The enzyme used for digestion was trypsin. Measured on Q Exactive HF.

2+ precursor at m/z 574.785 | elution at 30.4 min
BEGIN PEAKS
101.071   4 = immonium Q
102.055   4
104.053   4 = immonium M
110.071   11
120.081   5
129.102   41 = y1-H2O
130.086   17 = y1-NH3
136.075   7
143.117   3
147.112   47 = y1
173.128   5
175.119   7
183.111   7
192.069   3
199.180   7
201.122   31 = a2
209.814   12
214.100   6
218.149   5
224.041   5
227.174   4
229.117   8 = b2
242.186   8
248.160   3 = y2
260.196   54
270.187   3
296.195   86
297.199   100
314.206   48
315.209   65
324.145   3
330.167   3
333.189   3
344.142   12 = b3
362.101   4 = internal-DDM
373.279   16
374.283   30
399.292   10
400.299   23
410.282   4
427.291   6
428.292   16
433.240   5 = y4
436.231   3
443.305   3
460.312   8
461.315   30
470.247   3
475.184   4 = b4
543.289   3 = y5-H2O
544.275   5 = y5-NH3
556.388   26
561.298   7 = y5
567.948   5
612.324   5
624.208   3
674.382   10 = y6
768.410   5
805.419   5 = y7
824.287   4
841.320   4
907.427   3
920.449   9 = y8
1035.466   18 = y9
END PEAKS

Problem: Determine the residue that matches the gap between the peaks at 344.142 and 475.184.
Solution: The step is 131.042; methionine (M) has residue mass 131.040 and matches it.

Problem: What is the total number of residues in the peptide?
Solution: It contains 10 residues.

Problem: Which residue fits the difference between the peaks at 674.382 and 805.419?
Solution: The spacing comes out at 131.037. That corresponds to methionine (M), residue mass 131.040.

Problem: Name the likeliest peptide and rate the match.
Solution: IDDMLQNATK
Confidence: 99%

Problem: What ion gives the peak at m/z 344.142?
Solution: mz=344.142; ion=b3; description=the first 3 residues (IDD), charge 1+

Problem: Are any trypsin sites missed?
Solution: None were missed.